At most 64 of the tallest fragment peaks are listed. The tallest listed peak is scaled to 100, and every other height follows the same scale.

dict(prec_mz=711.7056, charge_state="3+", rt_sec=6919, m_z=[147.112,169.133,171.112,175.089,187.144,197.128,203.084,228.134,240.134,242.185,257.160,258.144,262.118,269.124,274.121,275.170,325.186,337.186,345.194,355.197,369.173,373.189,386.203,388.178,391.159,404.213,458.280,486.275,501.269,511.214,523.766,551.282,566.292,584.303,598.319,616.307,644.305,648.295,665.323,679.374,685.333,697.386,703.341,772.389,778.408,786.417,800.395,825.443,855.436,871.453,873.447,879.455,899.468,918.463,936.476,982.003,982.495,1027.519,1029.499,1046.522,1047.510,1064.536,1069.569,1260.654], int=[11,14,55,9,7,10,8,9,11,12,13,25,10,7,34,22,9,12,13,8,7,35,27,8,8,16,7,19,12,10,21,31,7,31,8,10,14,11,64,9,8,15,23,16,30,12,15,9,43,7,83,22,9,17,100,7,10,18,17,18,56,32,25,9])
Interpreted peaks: y1+ 147.112, y2+ 275.170, y3+ 404.213, y4+ 551.282, y5+ 665.323, y6+ 778.408, y7+ 879.455, y8+ 936.476, y9+ 1064.536, y11+ 1260.654, y18++ 982.003, b2+ 171.112, b3+ 274.121, b4+ 373.189, b5+ 486.275, b8+ 786.417, b9+ 873.447, b11+ 1069.569, y2-H2O+ 257.160, y2-NH3+ 258.144, y3-H2O+ 386.203, y5-NH3+ 648.295, y8-H2O+ 918.463, y9-H2O+ 1046.522, y9-NH3+ 1047.510, y9-H2O++ 523.766, b9-H2O+ 855.436, a4+ 345.194, a5+ 458.280, int(PV-CO) 169.133, int(VC-CO) 175.089, int(PV) 197.128, int(VC) 203.084, int(VQ) 228.134, int(LK) 242.185, int(NF) 262.118, int(PVQ) 325.186, int(KGDS) 388.178, int(NFE) 391.159
Sequence: AVCVLKGDSPVQGTINFEQK, probability 0.99
Modified residues: none
Calculated monoisotopic mass: 2132.0936 Da
Precursor error: +0.6 ppm
Matched intensity: 76%
Cleavages seen: 15 of 19
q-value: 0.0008
Protein match: Superoxide dismutase [Cu-Zn] (SOD1, Q8HXQ0)
Protein positions: 5-24
Observed mass: 2132.095 Da
Order not shown by the fragments: A1-V2, K6-D8, P10-V11

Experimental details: Species listed for the study: Macaca mulatta and Rattus norvegicus. Sample details: material: dorsolateral prefrontal cortex; time: 25.3 years of age; age group: aged; extract: heat-stable fraction, total lysate (unenriched). The sample was digested using trypsin. Run on Q Exactive.